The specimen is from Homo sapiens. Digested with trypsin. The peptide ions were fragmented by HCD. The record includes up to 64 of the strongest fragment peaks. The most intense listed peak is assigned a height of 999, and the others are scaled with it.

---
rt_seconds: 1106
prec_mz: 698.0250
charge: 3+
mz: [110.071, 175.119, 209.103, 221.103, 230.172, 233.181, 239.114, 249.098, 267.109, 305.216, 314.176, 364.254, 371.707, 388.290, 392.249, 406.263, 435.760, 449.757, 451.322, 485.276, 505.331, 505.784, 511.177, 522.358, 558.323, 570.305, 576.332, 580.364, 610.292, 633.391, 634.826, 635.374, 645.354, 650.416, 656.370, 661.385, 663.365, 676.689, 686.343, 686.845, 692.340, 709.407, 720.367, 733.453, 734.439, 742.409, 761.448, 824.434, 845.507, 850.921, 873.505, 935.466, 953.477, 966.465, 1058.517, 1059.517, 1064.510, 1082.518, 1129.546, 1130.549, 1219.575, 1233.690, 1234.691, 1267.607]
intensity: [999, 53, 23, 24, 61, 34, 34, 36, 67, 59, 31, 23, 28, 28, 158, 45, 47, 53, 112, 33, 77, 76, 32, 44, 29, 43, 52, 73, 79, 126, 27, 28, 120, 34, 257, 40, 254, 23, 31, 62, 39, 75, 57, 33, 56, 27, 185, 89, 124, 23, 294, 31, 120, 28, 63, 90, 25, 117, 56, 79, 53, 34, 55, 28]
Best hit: [+304.2071]-SPSSPIHEEDEEK[+304.2071]
ID confidence: 0.99
Lower-ranked matches: none close
PTMs: a TMTpro tag on the N-terminus and a TMTpro tag on K13 | Formula: C77[13C]14H144N18[15N]4O33 | Monoisotopic mass: 2091.0617 Da | Precursor mass error: -4.1 ppm | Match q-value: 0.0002 | From protein: E3 ubiquitin-protein ligase MGRN1 (MGRN1, O60291) | Protein positions: 457-469 | Species: Homo sapiens | Neutral mass: 2091.053 Da | Residues whose order the peaks leave open: P2-S3, P5-I6
Fragment assignments:
y1 +K[+304.2071]	451.322
y2 +E	580.364
y3 +E	709.407
y4 +D	824.434
y5 +E	953.477
y6 +E	1082.518
y7 +H	1219.575
y7(2+)	610.292
y12(2+)	850.921
b1 +[+304.2071]-S	392.249
b3 +PS	576.332
b4 +S	663.365
b6 +PI	873.505
b7(2+) +H	505.784
b8(2+) +E	570.305
b9(2+) +E	634.826
b10(2+) +D	692.340
y5-H2O	935.466
y6-H2O	1064.510
b3-H2O	558.323
b4-H2O	645.354
b5-H2O	742.409
a1	364.254
a4	635.374
a6	845.507
internal HE-CO	239.114
internal HE-H2O	249.098
internal HE	267.109
internal HEED	511.177
immonium H	110.071
cleaved tag	305.216